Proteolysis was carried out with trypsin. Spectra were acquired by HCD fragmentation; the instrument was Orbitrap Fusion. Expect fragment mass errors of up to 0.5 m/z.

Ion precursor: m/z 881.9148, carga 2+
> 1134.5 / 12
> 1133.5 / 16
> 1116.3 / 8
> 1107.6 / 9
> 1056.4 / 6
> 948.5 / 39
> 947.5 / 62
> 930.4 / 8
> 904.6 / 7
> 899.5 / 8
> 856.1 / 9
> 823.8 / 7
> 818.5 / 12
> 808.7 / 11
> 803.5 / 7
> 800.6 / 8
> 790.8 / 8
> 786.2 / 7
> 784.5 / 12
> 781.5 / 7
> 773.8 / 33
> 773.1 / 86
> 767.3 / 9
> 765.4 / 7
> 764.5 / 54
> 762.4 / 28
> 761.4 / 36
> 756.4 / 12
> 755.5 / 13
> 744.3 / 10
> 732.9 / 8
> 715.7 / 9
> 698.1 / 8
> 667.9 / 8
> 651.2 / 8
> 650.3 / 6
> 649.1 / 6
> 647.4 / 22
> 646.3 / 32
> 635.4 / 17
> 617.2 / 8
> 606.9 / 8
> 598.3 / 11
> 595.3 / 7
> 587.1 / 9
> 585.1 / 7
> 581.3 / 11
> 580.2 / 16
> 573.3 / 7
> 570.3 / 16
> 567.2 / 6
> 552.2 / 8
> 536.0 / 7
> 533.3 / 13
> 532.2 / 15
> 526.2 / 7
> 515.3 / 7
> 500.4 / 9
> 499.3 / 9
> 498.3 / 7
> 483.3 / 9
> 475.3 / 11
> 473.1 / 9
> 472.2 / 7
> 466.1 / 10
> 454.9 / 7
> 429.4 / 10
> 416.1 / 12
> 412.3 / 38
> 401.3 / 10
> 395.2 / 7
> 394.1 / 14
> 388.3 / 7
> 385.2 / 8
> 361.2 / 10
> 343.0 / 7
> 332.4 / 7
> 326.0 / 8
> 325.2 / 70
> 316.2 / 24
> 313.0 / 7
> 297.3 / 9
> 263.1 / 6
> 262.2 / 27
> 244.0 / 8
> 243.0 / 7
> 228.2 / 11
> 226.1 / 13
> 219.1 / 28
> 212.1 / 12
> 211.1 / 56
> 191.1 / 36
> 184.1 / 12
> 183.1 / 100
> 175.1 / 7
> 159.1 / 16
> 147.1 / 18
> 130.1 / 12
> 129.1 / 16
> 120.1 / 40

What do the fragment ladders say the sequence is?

The precursor at m/z 881.9148, charge 2+, has a neutral mass of 1761.815 Da.

y ions read from the C-terminal end; the starting point is water plus a proton (19.018):
y1 147.1: +128.1 = K/Q
y2 262.2: +115.1 = D
y3 361.2: +99.0 = V
y4 475.3: +114.1 = N
y5 532.2: +56.9 = G
y6 646.3: +114.1 = N
y7 761.4: +115.1 = D
y8 947.5: +186.1 = W
y9 1133.5: +186.0 = W
MH+ minus the last y ion: 629.3 = an unassigned stretch

b series (read from the N-terminus; start 1.007, a proton):
b2 219.1: +218.1 = a gap (could be A + F, or A + M(+15.99), or M + S, in either order)
b3 316.2: +97.1 = P
b4 429.4: +113.2 = L/I

Across the two ladders, b 429.4 to the complement of y 1133.5: 200.9 = a gap (could be N + S, in either order)

From these steps alone: {218.1}PL{200.9}WWDNGNVD(K/Q). Mass does not tell L from I, so L stands for either.

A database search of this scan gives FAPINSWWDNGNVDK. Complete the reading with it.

FA weighs 218.106, for the gap of 218.1.
NS weighs 201.075, for the gap of 200.9.
Peptide mass: 1761.811 Da (calculated).

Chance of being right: 0.99
Fragment assignments:
147.1: y1+
262.2: y2+
361.2: y3+
475.3: y4+
532.2: y5+
646.3: y6+
761.4: y7+
947.5: y8+
1133.5: y9+
567.2: y9++
667.9: y11++
773.1: y13++
219.1: b2+
316.2: b3+
429.4: b4+
129.1: y1-H2O+
744.3: y7-NH3+
930.4: y8-NH3+
526.2: b5-NH3+
191.1: a2+
401.3: a4+
159.1: imm(W)
948.5: y8+ iso1
1134.5: y9+ iso1